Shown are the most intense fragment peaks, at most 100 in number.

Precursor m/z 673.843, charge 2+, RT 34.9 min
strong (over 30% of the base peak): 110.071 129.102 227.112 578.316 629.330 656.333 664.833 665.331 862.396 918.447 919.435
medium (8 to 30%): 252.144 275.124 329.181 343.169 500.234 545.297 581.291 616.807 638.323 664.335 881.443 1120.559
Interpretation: KAEHAQVLENHA
Probability: 90%
Molecular formula: C57H91N19O19
Theoretical neutral mass: 1345.6739 Da
Bonds covered: 4 of 11
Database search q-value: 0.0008
From protein: Efflux pump membrane transporter (mexF, Q88HD4)
Taxon: Pseudomonas putida
Precursor neutral mass: 1345.671 Da
Stretches of unproven order: K1-E3, A5-Q6, V7-N10, H11-A12
Annotated peaks: y2 +HA (227.112); y8 (881.443); b3 +KAE (329.181); b6 +HAQ (665.331); b10 (1120.559); y6-H2O (664.335); p-H2O^2 (664.833); immonium H (110.071)

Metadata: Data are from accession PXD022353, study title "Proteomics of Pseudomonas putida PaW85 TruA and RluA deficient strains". Sample species: Pseudomonas putida KT2440. Sample conditions: strain: PaW85 (KT2440 isogenic); material: whole cells; genotype: truA deletion; medium: M9 glucose + casamino acids; time: mid-log phase. Peptides were generated by digestion with trypsin. Instrument = LTQ Orbitrap XL.